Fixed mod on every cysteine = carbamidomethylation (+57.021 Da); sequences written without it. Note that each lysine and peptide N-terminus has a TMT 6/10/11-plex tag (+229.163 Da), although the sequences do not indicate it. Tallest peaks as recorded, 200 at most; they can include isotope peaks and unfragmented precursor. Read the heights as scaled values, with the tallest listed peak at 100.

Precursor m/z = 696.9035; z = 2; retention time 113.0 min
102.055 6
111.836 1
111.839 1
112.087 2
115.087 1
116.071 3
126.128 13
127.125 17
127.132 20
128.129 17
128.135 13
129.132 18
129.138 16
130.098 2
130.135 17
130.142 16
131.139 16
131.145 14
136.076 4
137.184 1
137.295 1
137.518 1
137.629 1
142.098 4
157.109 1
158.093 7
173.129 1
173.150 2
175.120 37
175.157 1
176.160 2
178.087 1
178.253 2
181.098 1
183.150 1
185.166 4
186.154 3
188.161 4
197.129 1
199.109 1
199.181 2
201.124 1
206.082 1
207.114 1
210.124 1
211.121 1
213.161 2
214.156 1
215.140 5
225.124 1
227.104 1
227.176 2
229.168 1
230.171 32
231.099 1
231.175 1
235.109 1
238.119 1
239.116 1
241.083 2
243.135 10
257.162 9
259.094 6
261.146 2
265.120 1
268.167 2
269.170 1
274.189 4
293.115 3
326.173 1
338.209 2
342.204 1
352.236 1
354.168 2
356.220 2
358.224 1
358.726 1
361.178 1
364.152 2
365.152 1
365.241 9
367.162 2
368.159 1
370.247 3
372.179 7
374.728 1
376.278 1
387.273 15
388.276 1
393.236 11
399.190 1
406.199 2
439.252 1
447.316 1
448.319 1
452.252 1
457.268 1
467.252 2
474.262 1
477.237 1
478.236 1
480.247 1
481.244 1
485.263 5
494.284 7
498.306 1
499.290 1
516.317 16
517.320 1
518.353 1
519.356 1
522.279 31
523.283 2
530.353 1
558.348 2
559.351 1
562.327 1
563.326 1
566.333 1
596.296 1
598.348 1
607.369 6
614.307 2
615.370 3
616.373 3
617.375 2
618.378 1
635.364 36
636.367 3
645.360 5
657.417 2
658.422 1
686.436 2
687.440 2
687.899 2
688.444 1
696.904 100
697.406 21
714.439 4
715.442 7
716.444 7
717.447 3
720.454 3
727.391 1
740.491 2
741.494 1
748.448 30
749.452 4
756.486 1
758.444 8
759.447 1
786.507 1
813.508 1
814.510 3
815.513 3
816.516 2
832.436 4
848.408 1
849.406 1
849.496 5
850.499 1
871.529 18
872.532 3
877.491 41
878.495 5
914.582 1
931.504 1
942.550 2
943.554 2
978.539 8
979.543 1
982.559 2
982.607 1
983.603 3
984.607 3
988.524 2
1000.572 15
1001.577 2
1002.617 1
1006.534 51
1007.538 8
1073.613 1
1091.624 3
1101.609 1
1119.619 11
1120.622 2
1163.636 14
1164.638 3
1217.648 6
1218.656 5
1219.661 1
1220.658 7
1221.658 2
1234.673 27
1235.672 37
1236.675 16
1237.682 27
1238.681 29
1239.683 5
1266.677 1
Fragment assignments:
m/z 175.120: y1+ +R
m/z 274.189: y2+ +V
m/z 387.273: y3+ +L
m/z 516.317: y4+ +E
m/z 645.360: y5+ +E
m/z 758.444: y6+ +L
m/z 871.529: y7+ +L
m/z 1000.572: y8+ +E
m/z 393.236: b1+ +Y
m/z 522.279: b2+ +E
m/z 635.364: b3+ +L
m/z 748.448: b4+ +L
m/z 877.491: b5+ +E
m/z 1006.534: b6+ +E
m/z 1119.619: b7+ +L
m/z 157.109: y1-H2O+
m/z 158.093: y1-NH3+
m/z 257.162: y2-NH3+
m/z 370.247: y3-NH3+
m/z 498.306: y4-H2O+
m/z 499.290: y4-NH3+
m/z 982.559: y8-H2O+
m/z 988.524: b6-H2O+
m/z 1101.609: b7-H2O+
m/z 365.241: a1+
m/z 494.284: a2+
m/z 607.369: a3+
m/z 720.454: a4+
m/z 849.496: a5+
m/z 978.539: a6+
m/z 1091.624: a7+
m/z 687.899: precursor-H2O++
m/z 696.904: precursor++
m/z 185.166: internal-LV-CO
m/z 199.181: internal-LL-CO
m/z 213.161: internal-LV
m/z 215.140: internal-EL-CO
m/z 225.124: internal-EL-H2O
m/z 227.176: internal-LL
m/z 231.099: internal-EE-CO
m/z 241.083: internal-EE-H2O
m/z 243.135: internal-EL
m/z 259.094: internal-EE
m/z 338.209: internal-ELL-H2O
m/z 342.204: internal-ELV
m/z 354.168: internal-LEE-H2O
m/z 356.220: internal-ELL
m/z 372.179: internal-LEE
m/z 485.263: internal-ELLE
m/z 102.055: immonium E
m/z 112.087: immonium R-NH3
m/z 136.076: immonium Y
m/z 230.171: whole tag
m/z 126.128: reporter ion
m/z 127.125: reporter ion
m/z 127.132: reporter ion
m/z 128.129: reporter ion
m/z 128.135: reporter ion
m/z 129.132: reporter ion
m/z 129.138: reporter ion
m/z 130.135: reporter ion
m/z 130.142: reporter ion
m/z 131.139: reporter ion
m/z 131.145: reporter ion
m/z 231.175: whole tag M+1
m/z 388.276: y3+ M+1
m/z 517.320: y4+ M+1
m/z 523.283: b2+ M+1
m/z 636.367: b3+ M+1
m/z 697.406: precursor++ M+1
m/z 749.452: b4+ M+1
m/z 759.447: y6+ M+1
m/z 850.499: a5+ M+1
m/z 872.532: y7+ M+1
m/z 878.495: b5+ M+1
m/z 979.543: a6+ M+1
m/z 1001.577: y8+ M+1
m/z 1007.538: b6+ M+1
m/z 1120.622: b7+ M+1
Top candidate: YELLEELVR
Confidence: 99%
Also possible: n/a
Mods: only the fixed ones | Precursor mass error: +4.4 ppm | Intensity explained: 71% | Bonds covered: 8 of 8 | Protein: UPF0297 protein Dhaf_3564 (Dhaf_3564, B8FQC1) | Taxon: Desulfitobacterium hafniense | Observed mass: 1391.792 Da | Order not fixed by the main ion series: none

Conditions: The sample originates from Desulfitobacterium hafniense DCB-2. enzyme=trypsin. Measured on Orbitrap Fusion Lumos (HCD).